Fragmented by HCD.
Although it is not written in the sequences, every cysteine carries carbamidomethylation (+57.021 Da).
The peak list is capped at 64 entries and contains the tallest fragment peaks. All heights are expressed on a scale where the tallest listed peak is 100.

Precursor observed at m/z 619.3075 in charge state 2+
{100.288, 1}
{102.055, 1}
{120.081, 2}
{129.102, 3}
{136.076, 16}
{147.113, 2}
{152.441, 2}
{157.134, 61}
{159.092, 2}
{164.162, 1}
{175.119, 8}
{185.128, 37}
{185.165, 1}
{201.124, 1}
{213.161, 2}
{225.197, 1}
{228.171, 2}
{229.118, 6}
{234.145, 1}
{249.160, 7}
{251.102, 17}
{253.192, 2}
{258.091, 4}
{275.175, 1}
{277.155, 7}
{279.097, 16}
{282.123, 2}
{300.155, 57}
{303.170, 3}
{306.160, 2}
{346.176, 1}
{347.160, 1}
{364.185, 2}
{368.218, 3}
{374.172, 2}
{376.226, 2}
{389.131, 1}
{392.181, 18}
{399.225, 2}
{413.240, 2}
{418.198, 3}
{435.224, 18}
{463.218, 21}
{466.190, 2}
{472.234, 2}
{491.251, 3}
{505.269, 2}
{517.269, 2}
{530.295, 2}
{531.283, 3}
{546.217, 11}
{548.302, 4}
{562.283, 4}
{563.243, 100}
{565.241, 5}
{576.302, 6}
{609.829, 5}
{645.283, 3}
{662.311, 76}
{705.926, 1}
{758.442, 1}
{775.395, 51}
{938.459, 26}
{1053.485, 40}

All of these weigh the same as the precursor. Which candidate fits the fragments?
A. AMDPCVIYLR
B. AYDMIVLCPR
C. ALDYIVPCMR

Option C, ALDYIVPCMR. Count the b and y ions that match: 1 for A, 1 for B and 12 for C.

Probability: 0.99
Fragment ions: [(563.243, "y4"), (662.311, "y5"), (157.134, "a2"), (300.155, "b3"), (775.395, "y6"), (1053.485, "y8"), (185.128, "b2"), (938.459, "y7"), (463.218, "b4"), (435.224, "a4"), (392.181, "internal LDY"), (251.102, "internal DY-CO"), (136.076, "imm. Y"), (279.097, "internal DY"), (546.217, "y4-NH3"), (175.119, "y1"), (277.155, "internal YI"), (249.160, "internal YI-CO"), (229.118, "internal LD"), (576.302, "b5"), (258.091, "internal PC"), (491.251, "internal DYIV"), (645.283, "y5-NH3"), (466.190, "y3"), (306.160, "y2"), (505.269, "internal LDYI"), (213.161, "internal IV"), (376.226, "internal YIV"), (185.165, "internal IV-CO"), (201.124, "internal LD-CO"), (389.131, "internal PCM")]